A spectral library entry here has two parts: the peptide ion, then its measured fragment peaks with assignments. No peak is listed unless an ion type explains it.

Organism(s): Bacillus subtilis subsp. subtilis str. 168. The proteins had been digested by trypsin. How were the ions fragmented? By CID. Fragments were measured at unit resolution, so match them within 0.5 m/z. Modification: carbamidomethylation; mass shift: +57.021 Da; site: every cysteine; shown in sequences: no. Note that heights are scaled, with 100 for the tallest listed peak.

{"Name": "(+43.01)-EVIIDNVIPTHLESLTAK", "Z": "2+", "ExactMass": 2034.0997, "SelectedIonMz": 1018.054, "msms": [[385.16, 11.3, "b_3"], [498.23, 11.0, "b_4"], [499.30, 2.4, "b_4 isotope"], [605.40, 2.6, "y_11 2+"], [712.14, 7.3, "y_13 2+"], [727.36, 4.5, "b_6"], [761.30, 6.1, "y_7"], [809.49, 7.1, "b_7-NH3"], [826.41, 59.6, "b_7"], [827.44, 13.0, "b_7 isotope"], [882.70, 2.5, "y_16 2+"], [922.50, 3.3, "b_8-NH3"], [931.99, 5.3, "y_17 2+"], [999.74, 3.6, "y_9"], [1078.53, 2.6, "y_10-H2O"], [1096.65, 100.0, "y_10"], [1097.65, 44.0, "y_10 isotope"], [1209.75, 52.1, "y_11"], [1210.83, 22.6, "y_11 isotope"], [1422.80, 8.3, "y_13"], [1423.95, 5.2, "y_13 isotope"], [1516.96, 4.5, "b_13"], [1537.90, 13.9, "y_14"], [1538.81, 5.9, "y_14 isotope"], [1650.99, 3.2, "y_15"]]}
Probability correct: 90%

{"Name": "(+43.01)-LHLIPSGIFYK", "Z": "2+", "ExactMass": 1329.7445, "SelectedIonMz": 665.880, "msms": [[294.10, 21.4, "b_2"], [407.23, 39.6, "b_3"], [408.24, 4.3, "b_3 isotope"], [457.30, 5.1, "y_3"], [492.30, 4.6, "a_4"], [520.32, 34.2, "b_4"], [521.41, 3.4, "b_4 isotope"], [587.96, 37.7, "y_10 2+"], [656.75, 9.2, "precursor-H2O 2+"], [811.44, 100.0, "y_7"], [812.45, 20.3, "y_7 isotope"], [874.61, 2.9, "b_8"], [924.59, 37.6, "y_8"], [925.55, 9.1, "y_8 isotope"], [1021.77, 2.9, "b_9"], [1037.66, 30.3, "y_9"], [1038.68, 6.2, "y_9 isotope"]]}
Probability correct: 85%